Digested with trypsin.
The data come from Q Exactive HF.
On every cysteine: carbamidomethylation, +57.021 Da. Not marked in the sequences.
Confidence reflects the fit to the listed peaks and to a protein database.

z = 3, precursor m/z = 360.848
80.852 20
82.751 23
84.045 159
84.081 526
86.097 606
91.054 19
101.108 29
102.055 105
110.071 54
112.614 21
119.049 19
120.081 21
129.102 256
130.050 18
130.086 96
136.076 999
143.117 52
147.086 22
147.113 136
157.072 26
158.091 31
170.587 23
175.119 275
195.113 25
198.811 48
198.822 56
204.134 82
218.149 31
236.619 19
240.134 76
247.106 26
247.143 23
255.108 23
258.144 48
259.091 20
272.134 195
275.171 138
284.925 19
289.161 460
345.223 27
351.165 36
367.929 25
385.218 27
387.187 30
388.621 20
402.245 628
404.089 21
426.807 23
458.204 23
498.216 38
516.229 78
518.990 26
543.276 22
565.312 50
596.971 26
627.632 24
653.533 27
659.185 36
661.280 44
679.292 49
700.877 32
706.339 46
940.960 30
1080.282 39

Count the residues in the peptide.
Its length is 8 residues.

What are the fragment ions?
175.119 -> y1 +R, 289.161 -> y2 +N, 402.245 -> y3 +L, 565.312 -> y4 +Y, 258.144 -> b2 +KE, 387.187 -> b3 +E, 516.229 -> b4 +E, 679.292 -> b5 +Y, 158.091 -> y1-NH3, 272.134 -> y2-NH3, 385.218 -> y3-NH3, 240.134 -> b2-H2O, 498.216 -> b4-H2O, 661.280 -> b5-H2O, 101.108 -> a1, 259.091 -> internal EE, 84.045 -> imm. E-H2O, 84.081 -> imm. K-NH3, 86.097 -> imm. L/I, 102.055 -> imm. E, 136.076 -> imm. Y

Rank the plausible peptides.
KEEEYLNR
Match confidence: 99%
Could also be: -

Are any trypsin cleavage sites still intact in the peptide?
Yes, 1: after K1.